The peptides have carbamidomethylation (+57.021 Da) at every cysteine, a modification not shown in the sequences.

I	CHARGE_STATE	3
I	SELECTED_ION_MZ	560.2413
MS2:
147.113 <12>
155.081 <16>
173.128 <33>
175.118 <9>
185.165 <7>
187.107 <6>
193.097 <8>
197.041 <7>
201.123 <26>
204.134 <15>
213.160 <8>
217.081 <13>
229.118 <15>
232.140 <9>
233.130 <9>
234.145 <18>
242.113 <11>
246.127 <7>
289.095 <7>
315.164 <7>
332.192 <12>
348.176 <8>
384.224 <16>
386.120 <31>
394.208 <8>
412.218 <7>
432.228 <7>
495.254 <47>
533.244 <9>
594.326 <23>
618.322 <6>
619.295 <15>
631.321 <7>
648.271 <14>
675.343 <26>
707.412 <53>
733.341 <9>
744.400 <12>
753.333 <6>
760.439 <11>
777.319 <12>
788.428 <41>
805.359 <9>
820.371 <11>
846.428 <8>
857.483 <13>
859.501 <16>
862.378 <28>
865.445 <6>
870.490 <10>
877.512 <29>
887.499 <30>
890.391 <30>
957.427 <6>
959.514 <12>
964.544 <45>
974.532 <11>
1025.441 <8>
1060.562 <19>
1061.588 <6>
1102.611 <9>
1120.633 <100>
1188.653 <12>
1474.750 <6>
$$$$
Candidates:
1. CQFAFYGGESGYHR	90%
Mods: only the fixed ones
Monoisotopic mass: 1677.6994 Da
Backbone bonds with an ion: 6 of 13
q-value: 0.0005
Protein match: Choline transporter-like protein 2 (SLC44A2, Q8IWA5)
Neutral mass: 1677.702 Da
Residues the ladder does not order: C1-Q2, F3-F5, G8-E9, S10-H13
What each peak is: 175.118 is y1 | 289.095 is b2 | 619.295 is y5 | 805.359 is y7 | 862.378 is y8 | 1025.441 is y9

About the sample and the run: The sample comes from Homo sapiens. Sample details: material: kidney glomeruli (laser-microdissected, FFPE biopsy); clinical group: control (time zero kidney transplant). Peptides were produced with trypsin as the protease. Note that the instrument was Q Exactive.